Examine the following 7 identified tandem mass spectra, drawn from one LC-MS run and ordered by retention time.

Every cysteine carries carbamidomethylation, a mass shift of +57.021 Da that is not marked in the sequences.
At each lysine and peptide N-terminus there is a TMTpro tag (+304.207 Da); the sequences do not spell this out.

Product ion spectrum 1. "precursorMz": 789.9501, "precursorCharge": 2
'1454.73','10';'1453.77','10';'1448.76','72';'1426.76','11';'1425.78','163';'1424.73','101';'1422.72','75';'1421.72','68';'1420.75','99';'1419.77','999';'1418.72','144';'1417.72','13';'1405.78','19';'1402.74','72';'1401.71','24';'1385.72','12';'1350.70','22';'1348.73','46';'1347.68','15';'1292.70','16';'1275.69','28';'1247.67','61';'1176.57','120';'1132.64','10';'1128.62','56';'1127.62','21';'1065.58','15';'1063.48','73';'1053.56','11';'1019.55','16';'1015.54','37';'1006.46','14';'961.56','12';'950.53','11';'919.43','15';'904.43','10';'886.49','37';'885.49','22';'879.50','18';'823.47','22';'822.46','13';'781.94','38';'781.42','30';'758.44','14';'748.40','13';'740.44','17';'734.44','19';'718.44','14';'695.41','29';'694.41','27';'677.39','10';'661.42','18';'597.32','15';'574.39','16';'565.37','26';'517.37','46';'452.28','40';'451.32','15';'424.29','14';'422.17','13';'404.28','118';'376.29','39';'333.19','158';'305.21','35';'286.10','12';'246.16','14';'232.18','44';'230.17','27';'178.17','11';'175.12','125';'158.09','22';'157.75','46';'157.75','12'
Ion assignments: 175.12 is y1 +R, 885.49 is y7, 1127.62 is y9 +LE, 452.28 is b1 +F, 565.37 is b2 +L, 694.41 is b3 +E, 822.46 is b4 +Q, 950.53 is b5 +Q, 158.09 is y1-NH3, 424.29 is a1, 305.21 is intact tag
Ranking: {"FLEQQNQVLR": "90%"}
Monoisotopic mass: 1577.8850 Da | Error: +0.4 ppm | Precursor neutral mass: 1577.886 Da

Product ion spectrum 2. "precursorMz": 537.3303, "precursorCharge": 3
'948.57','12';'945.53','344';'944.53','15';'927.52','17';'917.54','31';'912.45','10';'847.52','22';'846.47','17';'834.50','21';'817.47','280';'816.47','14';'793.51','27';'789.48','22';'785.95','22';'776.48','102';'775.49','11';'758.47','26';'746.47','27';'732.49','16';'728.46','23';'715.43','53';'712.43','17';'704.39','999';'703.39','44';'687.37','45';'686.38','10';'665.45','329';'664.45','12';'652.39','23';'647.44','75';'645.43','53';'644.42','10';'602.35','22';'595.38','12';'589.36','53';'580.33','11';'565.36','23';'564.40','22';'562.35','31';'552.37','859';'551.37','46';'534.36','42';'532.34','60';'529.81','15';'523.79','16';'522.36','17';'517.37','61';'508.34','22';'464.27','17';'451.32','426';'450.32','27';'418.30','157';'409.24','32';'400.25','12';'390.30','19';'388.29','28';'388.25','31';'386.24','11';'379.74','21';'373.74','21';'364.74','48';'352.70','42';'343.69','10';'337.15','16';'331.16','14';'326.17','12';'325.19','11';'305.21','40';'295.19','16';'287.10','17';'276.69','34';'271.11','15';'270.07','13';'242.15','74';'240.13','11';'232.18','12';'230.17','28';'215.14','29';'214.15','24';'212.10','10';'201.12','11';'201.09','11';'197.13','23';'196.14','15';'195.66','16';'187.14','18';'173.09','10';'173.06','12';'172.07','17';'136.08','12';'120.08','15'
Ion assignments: 451.32 is y1 +K, 552.37 is y2 +T, 276.69 is y2^2, 665.45 is y3 +I, 793.51 is y4 +Q, 418.30 is b1 +I, 532.34 is b2 +N, 589.36 is b3 +G, 704.39 is b4 +D, 817.47 is b5 +L, 945.53 is b6 +Q, 534.36 is y2-H2O, 647.44 is y3-H2O, 775.49 is y4-H2O, 776.48 is y4-NH3, 388.25 is y4-H2O^2, 686.38 is b4-H2O, 687.37 is b4-NH3, 927.52 is b6-H2O, 390.30 is a1, 789.48 is a5, 917.54 is a6, 172.07 is internal NG, 173.06 is internal GD, 187.14 is internal IT-CO, 197.13 is internal IT-H2O, 214.15 is internal LQ-CO, 215.14 is internal IT, 242.15 is internal LQ, 287.10 is internal NGD, 305.21 is intact tag
Ranking: {"INGDLQITK": "99%"}
Monoisotopic mass: 1608.9696 Da | Error: -0.3 ppm | Precursor neutral mass: 1608.969 Da

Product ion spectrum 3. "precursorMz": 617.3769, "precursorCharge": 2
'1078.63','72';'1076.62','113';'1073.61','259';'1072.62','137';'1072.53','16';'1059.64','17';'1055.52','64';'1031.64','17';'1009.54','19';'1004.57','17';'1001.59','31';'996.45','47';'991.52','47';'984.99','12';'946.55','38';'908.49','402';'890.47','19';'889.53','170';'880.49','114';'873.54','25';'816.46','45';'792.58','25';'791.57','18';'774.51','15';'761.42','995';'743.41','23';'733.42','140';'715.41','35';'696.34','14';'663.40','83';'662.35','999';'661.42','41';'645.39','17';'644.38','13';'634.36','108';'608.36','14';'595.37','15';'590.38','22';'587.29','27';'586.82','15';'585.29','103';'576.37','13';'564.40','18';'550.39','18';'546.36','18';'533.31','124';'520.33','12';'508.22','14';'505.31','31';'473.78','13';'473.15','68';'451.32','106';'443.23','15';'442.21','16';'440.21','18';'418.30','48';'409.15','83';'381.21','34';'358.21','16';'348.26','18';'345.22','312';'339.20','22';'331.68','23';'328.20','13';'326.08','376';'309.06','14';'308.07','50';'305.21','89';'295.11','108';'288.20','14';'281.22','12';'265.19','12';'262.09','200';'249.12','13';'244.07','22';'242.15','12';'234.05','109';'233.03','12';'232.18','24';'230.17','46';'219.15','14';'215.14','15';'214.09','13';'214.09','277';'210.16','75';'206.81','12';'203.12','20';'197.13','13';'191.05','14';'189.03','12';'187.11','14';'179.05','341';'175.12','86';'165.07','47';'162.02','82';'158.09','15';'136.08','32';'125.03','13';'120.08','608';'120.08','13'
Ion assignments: 175.12 is y1 +R, 288.20 is y2 +L, 345.22 is y3 +G, 644.38 is y6 +ALD, 715.41 is y7 +A, 358.21 is y7^2, 816.46 is y8 +T, 418.30 is b1 +L, 590.38 is b3 +TA, 661.42 is b4 +A, 774.51 is b5 +L, 889.53 is b6 +D, 946.55 is b7 +G, 1059.64 is b8 +L, 158.09 is y1-NH3, 328.20 is y3-NH3, 443.23 is y4-NH3, 1031.64 is a8, 305.21 is intact tag
Ranking: {"LTAALDGLR": "90%"}
Monoisotopic mass: 1232.7413 Da | Error: -1.7 ppm | Precursor neutral mass: 1232.739 Da

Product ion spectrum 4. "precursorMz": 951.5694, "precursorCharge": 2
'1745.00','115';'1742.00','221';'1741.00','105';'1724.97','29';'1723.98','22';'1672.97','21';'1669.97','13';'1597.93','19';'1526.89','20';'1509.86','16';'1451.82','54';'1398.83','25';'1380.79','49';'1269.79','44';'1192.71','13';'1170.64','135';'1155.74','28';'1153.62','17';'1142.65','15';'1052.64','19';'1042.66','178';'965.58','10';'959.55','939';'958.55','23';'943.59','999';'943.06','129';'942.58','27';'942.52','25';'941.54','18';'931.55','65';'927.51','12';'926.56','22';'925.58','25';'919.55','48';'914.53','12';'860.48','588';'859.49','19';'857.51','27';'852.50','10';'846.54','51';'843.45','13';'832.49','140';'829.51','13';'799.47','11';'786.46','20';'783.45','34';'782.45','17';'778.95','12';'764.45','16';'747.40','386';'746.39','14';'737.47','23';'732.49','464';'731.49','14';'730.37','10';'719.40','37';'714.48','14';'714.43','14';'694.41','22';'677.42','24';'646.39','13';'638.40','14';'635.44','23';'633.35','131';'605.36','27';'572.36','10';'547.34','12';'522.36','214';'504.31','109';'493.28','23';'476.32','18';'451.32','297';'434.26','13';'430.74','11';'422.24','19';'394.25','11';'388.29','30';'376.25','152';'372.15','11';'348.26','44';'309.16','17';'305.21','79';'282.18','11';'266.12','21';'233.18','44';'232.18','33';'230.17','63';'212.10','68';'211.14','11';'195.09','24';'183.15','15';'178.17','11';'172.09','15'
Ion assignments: 451.32 is y1 +K, 522.36 is y2 +A, 635.44 is y3 +L, 732.49 is y4 +P, 846.54 is y5 +N, 943.59 is y6 +P, 1042.66 is y7 +V, 1155.74 is y8 +I, 1269.79 is y9 +N, 1398.83 is y10 +E, 1526.89 is y11 +Q, 376.25 is b1 +A, 504.31 is b2 +Q, 633.35 is b3 +E, 747.40 is b4 +N, 860.48 is b5 +I, 959.55 is b6 +V, 1170.64 is b8 +PN, 1380.79 is b10 +PL, 1451.82 is b11 +A, 714.48 is y4-H2O, 829.51 is y5-NH3, 926.56 is y6-NH3, 1509.86 is y11-NH3, 730.37 is b4-NH3, 843.45 is b5-NH3, 941.54 is b6-H2O, 942.52 is b6-NH3, 1153.62 is b8-NH3, 348.26 is a1, 476.32 is a2, 605.36 is a3, 719.40 is a4, 832.49 is a5, 931.55 is a6, 1142.65 is a8, 943.06 is p-NH3^2, 183.15 is internal PL-CO, 211.14 is internal PL, 212.10 is internal PN, 282.18 is internal PLA, 309.16 is internal PNP, 372.15 is internal QEN, 422.24 is internal PNPL, 493.28 is internal PNPLA, 305.21 is intact tag
Ranking: {"AQENIVPNPLAK": "99%"}
Monoisotopic mass: 1901.1231 Da | Error: +0.6 ppm | Precursor neutral mass: 1901.124 Da

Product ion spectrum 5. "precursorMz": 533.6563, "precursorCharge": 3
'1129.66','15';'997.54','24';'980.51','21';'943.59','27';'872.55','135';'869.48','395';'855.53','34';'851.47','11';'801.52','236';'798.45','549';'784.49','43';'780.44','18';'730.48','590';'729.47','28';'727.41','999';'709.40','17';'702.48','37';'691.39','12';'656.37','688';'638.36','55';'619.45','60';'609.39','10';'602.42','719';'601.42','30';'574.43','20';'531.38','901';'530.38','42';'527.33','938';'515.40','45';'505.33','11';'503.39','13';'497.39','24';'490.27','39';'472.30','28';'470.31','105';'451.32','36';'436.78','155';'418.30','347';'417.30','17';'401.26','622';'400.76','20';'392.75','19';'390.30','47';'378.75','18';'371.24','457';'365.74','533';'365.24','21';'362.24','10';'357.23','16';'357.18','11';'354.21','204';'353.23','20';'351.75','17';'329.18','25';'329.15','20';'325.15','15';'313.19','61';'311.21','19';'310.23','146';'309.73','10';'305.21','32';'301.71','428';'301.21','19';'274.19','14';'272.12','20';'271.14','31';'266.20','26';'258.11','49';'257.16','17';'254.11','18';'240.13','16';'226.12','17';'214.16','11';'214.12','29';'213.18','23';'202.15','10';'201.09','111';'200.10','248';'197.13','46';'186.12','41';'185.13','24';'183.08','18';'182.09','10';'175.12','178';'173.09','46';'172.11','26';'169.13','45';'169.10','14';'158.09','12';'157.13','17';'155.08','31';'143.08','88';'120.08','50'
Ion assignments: 175.12 is y1 +R, 274.19 is y2 +V, 371.24 is y3 +P, 186.12 is y3^2, 470.31 is y4 +V, 527.33 is y5 +G, 656.37 is y6 +E, 727.41 is y7 +A, 798.45 is y8 +A, 869.48 is y9 +A, 997.54 is y10 +Q, 418.30 is b1 +I, 531.38 is b2 +L, 602.42 is b3 +A, 730.48 is b4 +Q, 801.52 is b5 +A, 872.55 is b6 +A, 943.59 is b7 +A, 1129.66 is b9 +EG, 158.09 is y1-NH3, 257.16 is y2-NH3, 353.23 is y3-H2O, 354.21 is y3-NH3, 638.36 is y6-H2O, 709.40 is y7-H2O, 780.44 is y8-H2O, 851.47 is y9-H2O, 980.51 is y10-NH3, 490.27 is y10-H2O^2, 784.49 is b5-NH3, 855.53 is b6-NH3, 390.30 is a1, 503.39 is a2, 574.43 is a3, 702.48 is a4, 143.08 is internal AA, 157.13 is internal LA-CO, 169.13 is internal VP-CO, 172.11 is internal AQ-CO, 173.09 is internal AE-CO, 183.08 is internal AE-H2O, 185.13 is internal LA, 197.13 is internal VP, 200.10 is internal AQ, 201.09 is internal AE, 214.12 is internal AAA, 254.11 is internal AAE-H2O, 258.11 is internal AEG, 271.14 is internal AQA, 272.12 is internal AAE, 313.19 is internal LAQ, 329.15 is internal AAEG, 357.18 is internal AEGV, 305.21 is intact tag
Ranking: {"ILAQAAAEGVPVR": "99%"}
Monoisotopic mass: 1597.9476 Da | Error: -0.3 ppm | Precursor neutral mass: 1597.947 Da

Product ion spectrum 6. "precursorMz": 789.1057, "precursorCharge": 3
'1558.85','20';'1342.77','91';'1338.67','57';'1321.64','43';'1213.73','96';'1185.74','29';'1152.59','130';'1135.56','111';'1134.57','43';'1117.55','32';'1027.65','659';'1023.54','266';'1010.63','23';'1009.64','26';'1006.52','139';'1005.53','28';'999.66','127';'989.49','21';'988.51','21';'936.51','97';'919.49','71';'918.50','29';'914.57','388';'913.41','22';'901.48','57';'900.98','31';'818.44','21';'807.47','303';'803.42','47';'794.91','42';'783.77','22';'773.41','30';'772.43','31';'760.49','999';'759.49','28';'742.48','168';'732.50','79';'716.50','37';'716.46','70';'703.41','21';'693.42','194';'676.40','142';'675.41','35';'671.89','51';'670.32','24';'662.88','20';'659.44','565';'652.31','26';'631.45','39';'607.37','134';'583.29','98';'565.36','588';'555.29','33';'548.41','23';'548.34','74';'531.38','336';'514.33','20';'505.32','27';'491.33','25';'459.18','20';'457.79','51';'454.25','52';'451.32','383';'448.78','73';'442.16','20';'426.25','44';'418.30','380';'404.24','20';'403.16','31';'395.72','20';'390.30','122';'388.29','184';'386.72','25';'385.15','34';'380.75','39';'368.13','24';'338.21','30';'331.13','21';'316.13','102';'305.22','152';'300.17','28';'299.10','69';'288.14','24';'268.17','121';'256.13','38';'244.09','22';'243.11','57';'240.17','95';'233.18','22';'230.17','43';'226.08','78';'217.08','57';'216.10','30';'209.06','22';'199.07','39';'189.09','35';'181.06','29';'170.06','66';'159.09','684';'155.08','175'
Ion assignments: 451.32 is y1 +K, 565.36 is y2 +N, 693.42 is y3 +Q, 807.47 is y4 +N, 404.24 is y4^2, 936.51 is y5 +E, 1023.54 is y6 +S, 1152.59 is y7 +E, 1338.67 is y8 +W, 803.42 is y11^2 +PGL, 418.30 is b1 +I, 531.38 is b2 +I, 659.44 is b3 +Q, 760.49 is b4 +T, 914.57 is b6 +PG, 1027.65 is b7 +L, 1213.73 is b8 +W, 1342.77 is b9 +E, 1558.85 is b11 +SE, 548.34 is y2-NH3, 675.41 is y3-H2O, 676.40 is y3-NH3, 395.72 is y4-NH3^2, 918.50 is y5-H2O, 919.49 is y5-NH3, 1005.53 is y6-H2O, 1006.52 is y6-NH3, 1134.57 is y7-H2O, 1135.56 is y7-NH3, 1321.64 is y8-NH3, 794.91 is y11-NH3^2, 742.48 is b4-H2O, 1009.64 is b7-H2O, 1010.63 is b7-NH3, 390.30 is a1, 631.45 is a3, 732.50 is a4, 999.66 is a7, 1185.74 is a8, 155.08 is internal PG, 189.09 is internal ES-CO, 199.07 is internal ES-H2O, 217.08 is internal ES, 226.08 is internal EN-H2O, 243.11 is internal NQ, 244.09 is internal EN, 256.13 is internal TPG, 268.17 is internal PGL, 288.14 is internal WE-CO, 300.17 is internal LW, 316.13 is internal WE, 331.13 is internal SEN, 385.15 is internal WES-H2O, 403.16 is internal WES, 454.25 is internal PGLW, 459.18 is internal SENQ, 583.29 is internal PGLWE, 670.32 is internal PGLWES, 159.09 is imm(W), 305.22 is intact tag
Ranking: {"IIQTPGLWESENQNK": "99%"}
Monoisotopic mass: 2364.2935 Da | Error: +0.8 ppm | Precursor neutral mass: 2364.295 Da

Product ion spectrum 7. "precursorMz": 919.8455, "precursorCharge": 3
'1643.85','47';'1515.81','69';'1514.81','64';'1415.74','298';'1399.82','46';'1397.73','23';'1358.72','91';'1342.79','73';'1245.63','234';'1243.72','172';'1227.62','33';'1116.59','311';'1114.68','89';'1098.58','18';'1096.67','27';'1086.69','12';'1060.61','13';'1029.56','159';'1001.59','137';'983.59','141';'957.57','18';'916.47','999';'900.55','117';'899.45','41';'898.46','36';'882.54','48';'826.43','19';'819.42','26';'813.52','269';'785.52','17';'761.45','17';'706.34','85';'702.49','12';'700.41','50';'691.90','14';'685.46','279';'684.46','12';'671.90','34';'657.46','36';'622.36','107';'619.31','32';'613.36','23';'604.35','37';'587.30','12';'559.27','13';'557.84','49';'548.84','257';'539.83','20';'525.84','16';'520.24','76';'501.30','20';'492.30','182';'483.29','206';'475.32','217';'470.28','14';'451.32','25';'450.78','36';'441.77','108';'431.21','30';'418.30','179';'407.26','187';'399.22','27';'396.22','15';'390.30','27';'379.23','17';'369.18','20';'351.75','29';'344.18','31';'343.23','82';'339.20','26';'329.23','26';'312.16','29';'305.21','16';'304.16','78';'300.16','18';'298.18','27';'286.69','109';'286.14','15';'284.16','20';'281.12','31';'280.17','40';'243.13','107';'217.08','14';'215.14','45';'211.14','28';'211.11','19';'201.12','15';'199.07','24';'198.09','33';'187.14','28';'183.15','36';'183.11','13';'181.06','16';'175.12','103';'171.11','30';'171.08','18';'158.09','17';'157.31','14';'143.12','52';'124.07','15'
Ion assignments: 175.12 is y1 +R, 304.16 is y2 +E, 520.24 is y4 +SE, 619.31 is y5 +V, 706.34 is y6 +S, 819.42 is y7 +L, 916.47 is y8 +P, 1029.56 is y9 +L, 1116.59 is y10 +S, 1245.63 is y11 +E, 1358.72 is y12 +L, 1415.74 is y13 +G, 1514.81 is y14 +V, 1643.85 is y15 +E, 418.30 is b1 +I, 475.32 is b2 +G, 685.46 is b4 +PL, 813.52 is b5 +Q, 900.55 is b6 +S, 1001.59 is b7 +T, 1114.68 is b8 +L, 1243.72 is b9 +E, 1342.79 is b10 +V, 1399.82 is b11 +G, 158.09 is y1-NH3, 898.46 is y8-H2O, 899.45 is y8-NH3, 1098.58 is y10-H2O, 1227.62 is y11-H2O, 1397.73 is y13-H2O, 882.54 is b6-H2O, 983.59 is b7-H2O, 1096.67 is b8-H2O, 390.30 is a1, 657.46 is a4, 785.52 is a5, 1086.69 is a8, 143.12 is internal GL-CO, 171.11 is internal GL, 183.11 is internal SL-H2O, 183.15 is internal PL-CO, 187.14 is internal TL-CO, 199.07 is internal ES-H2O, 201.12 is internal SL, 211.14 is internal PL, 215.14 is internal TL, 217.08 is internal ES, 243.13 is internal LE, 280.17 is internal SLP-H2O, 286.14 is internal EVG, 298.18 is internal SLP, 300.16 is internal GLE, 339.20 is internal PLQ, 344.18 is internal TLE, 396.22 is internal GPLQ, 399.22 is internal LEVG, 431.21 is internal STLE, 305.21 is intact tag, 1515.81 is y14 M+1
Ranking: {"IGPLQSTLEVGLESLPLSVSEER": "99%"}
Monoisotopic mass: 2756.5132 Da | Error: +0.5 ppm | Precursor neutral mass: 2756.515 Da

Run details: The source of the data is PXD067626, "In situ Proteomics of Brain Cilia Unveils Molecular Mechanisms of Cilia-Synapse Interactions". This sample is of Mus musculus origin. Sample details: extract: streptavidin-enriched biotinylated proteins; fraction: fraction 7. Peptides were generated by digestion with trypsin. Fragmentation technique: HCD.